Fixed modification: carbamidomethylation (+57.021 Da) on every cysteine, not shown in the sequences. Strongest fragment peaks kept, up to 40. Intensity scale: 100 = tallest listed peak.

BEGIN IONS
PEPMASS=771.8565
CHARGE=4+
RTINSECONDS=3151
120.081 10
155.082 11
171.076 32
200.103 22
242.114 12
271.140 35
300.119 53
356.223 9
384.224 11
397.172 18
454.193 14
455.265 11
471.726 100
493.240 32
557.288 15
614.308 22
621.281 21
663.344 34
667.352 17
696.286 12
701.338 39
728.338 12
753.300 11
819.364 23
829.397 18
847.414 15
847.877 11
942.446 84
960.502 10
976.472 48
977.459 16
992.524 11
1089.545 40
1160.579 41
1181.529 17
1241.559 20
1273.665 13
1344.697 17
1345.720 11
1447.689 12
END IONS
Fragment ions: immonium F 120.081; internal GP 155.082; internal P[Oxidation]G 171.076; internal GAP[Oxidation] 242.114; internal P[Oxidation]GE 300.119; internal PP[Oxidation]GE 397.172; y(10)^2 471.726; internal P[Oxidation]GPPGA 493.240; y(5) 557.288; y(6) 614.308; y(13)^2 621.281; b(8) 663.344; y(7) 701.338; y(17)^2 819.364; y(9) 829.397; y(18)^2 847.877; y(10) 942.446; y(13) 1241.559; b(16) 1447.689
Candidate: GLP[Oxidation]GPPGAP[Oxidation]GPQGFQGPP[Oxidation]GEP[Oxidation]GEP[Oxidation]GASGPMGPR (very weak, 20%) / GLPGPP[Oxidation]GAP[Oxidation]GPQGFQGPP[Oxidation]GEP[Oxidation]GEP[Oxidation]GASGPMGPR (very weak, 20%)
Localization is not certain.
Measured neutral mass: 3083.397 Da

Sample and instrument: The sample derives from Rattus norvegicus. Digestion was done with trypsin. Instrument = Orbitrap Fusion; fragmentation = HCD.